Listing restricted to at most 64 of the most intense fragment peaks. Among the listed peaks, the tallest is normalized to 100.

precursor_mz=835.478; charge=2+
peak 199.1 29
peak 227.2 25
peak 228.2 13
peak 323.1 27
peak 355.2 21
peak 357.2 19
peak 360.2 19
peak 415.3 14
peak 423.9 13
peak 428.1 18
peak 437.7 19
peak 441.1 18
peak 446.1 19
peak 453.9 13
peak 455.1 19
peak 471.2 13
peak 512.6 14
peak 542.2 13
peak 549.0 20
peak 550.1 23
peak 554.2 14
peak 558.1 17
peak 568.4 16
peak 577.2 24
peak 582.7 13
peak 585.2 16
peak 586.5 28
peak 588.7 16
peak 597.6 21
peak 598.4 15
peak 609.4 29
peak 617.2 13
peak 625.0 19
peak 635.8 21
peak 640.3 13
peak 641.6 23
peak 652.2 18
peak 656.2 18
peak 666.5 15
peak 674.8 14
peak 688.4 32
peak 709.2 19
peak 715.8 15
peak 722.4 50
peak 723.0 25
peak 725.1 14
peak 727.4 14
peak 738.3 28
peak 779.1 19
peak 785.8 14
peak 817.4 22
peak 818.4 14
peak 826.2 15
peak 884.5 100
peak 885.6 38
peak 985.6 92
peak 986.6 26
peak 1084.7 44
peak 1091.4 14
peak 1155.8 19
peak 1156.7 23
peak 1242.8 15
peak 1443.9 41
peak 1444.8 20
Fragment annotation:
y7 688.4
y9 +PV 884.5
y10 +T 985.6
y11 +V 1084.7
y12 +A 1155.8
y13 +S 1242.8
y16 +GGS 1443.9
y16^2+ 722.4
y17^2+ +I 779.1
b2 +II 227.2
b5 +GGS 428.1
b7 +SA 586.5
b4-H2O 323.1
b7-H2O 568.4
a2 199.1
y9 isotope 885.6
y10 isotope 986.6
y16 isotope 1444.8
Sequence: IIGGSSAVTPVGGKGIEK, probability 0.99
Molecular formula: C73H128N20O24 | Monoisotopic mass: 1668.9410 Da | Explained intensity: 44% | Backbone bonds with an ion: 8 of 17 | Taxon: Ruminiclostridium cellulolyticum | Precursor neutral mass: 1668.941 Da | Order not fixed by the main ion series: G3-S5, P10-V11, G12-K18

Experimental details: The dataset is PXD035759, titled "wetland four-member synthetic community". A four-species synthetic wetland community (cellulolytic fermenter, sulfate reducer, hydrogenotrophic and acetoclastic methanogens) was grown on cellulose for 7 days, with or without daily sulfate addition, to study cross-feeding and the response to sulfate intrusion. Recorded for this sample: organism: Ruminiclostridium cellulolyticum + Desulfovibrio vulgaris + Methanospirillum hungatei + Methanosaeta concilii; strain: H10 + Hildenborough + JF-1 + GP6; material: cells (quad-culture cell pellet); medium: modified VM medium with 10 g/L cellulose. Peptides were produced with trypsin as the protease. Instrument: LTQ Orbitrap Elite, HCD. Low-resolution MS/MS; allow 0.5 m/z on fragment masses.